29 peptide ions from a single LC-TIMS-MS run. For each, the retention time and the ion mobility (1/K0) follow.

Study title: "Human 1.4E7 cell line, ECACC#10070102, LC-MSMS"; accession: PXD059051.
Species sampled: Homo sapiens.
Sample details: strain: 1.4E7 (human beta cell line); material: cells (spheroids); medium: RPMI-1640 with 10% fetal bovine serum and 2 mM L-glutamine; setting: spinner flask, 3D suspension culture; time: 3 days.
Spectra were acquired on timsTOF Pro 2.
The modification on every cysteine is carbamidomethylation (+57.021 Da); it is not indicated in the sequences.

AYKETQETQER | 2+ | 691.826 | 4.9 min | 0.942
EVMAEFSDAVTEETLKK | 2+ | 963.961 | 30.2 min | 1.219
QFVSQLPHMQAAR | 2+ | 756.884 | 20.7 min | 1.052
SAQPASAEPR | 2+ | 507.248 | 5.3 min | 0.812
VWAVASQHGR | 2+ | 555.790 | 10.3 min | 0.861
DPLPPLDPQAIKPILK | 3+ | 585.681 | 35.0 min | 0.918
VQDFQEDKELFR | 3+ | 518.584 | 21.9 min | 0.774
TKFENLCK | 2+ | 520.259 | 8.9 min | 0.826
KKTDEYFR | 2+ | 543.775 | 6.7 min | 0.866
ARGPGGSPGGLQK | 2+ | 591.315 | 5.9 min | 0.895
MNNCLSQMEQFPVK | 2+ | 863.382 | 29.5 min | 1.105
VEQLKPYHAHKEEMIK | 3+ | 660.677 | 8.1 min | 0.973
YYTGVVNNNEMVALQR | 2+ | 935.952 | 27.4 min | 1.137
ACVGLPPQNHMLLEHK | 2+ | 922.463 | 19.3 min | 1.142
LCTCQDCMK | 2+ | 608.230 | 8.1 min | 0.889
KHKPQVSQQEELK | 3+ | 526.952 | 4.8 min | 0.788
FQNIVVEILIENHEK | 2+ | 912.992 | 40.0 min | 1.196
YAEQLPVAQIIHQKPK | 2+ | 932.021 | 24.3 min | 1.155
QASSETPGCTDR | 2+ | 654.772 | 5.3 min | 0.904
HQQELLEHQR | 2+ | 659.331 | 6.2 min | 0.940
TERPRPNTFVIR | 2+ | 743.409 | 12.8 min | 1.003
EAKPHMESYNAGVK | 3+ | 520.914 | 7.8 min | 0.866
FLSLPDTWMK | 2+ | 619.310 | 37.7 min | 0.904
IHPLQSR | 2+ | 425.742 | 6.2 min | 0.772
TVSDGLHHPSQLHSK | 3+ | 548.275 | 6.4 min | 0.838
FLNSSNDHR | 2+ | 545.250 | 6.3 min | 0.861
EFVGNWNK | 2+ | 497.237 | 18.4 min | 0.794
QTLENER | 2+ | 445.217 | 5.6 min | 0.774
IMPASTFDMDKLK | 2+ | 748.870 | 26.6 min | 1.063